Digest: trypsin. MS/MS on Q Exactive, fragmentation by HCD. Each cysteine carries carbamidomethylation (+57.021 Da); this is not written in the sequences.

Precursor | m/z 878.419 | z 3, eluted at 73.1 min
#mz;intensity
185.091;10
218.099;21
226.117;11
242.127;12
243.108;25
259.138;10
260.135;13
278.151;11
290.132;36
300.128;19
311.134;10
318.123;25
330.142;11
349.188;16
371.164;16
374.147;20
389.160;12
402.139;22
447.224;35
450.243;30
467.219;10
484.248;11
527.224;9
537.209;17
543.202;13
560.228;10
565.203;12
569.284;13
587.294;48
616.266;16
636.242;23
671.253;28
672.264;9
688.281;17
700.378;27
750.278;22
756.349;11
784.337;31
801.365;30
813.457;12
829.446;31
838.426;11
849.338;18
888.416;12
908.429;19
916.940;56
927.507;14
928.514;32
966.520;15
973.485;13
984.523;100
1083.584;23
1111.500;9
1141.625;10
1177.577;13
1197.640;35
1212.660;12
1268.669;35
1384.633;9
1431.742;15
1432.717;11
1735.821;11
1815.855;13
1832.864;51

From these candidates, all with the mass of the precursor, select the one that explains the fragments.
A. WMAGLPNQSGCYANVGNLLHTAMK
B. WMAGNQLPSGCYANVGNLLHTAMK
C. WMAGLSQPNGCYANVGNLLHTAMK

WMAGNQLPSGCYANVGNLLHTAMK, listed as B. The b and y ion matches total 15 for A, 21 for B and 14 for C.

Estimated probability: 0.99
Explained peaks: internal PS 185.091; internal NQ 243.108; y2 278.151; a2 290.132; internal GNQ 300.128; b2 318.123; y3 349.188; internal AGNQ 371.164; internal MAGN 374.147; b3 389.160; internal PSGC 402.139; y4 450.243; y9-NH3 2+ 484.248; b5-NH3 543.202; b5 560.228; internal PSGCY 565.203; y5-H2O 569.284; y5 587.294; internal PSGCYA 636.242; b6-NH3 671.253; b6 688.281; y6 700.378; b7-NH3 784.337; b7 801.365; y7 813.457; y17-NH3 2+ 908.429; y17 2+ 916.940; y8 927.507; y9-H2O 966.520; y18 2+ 973.485; y9 984.523; y10 1083.584; y11 1197.640; y12 1268.669; y13 1431.742; y16 1735.821; y17-NH3 1815.855; y17 1832.864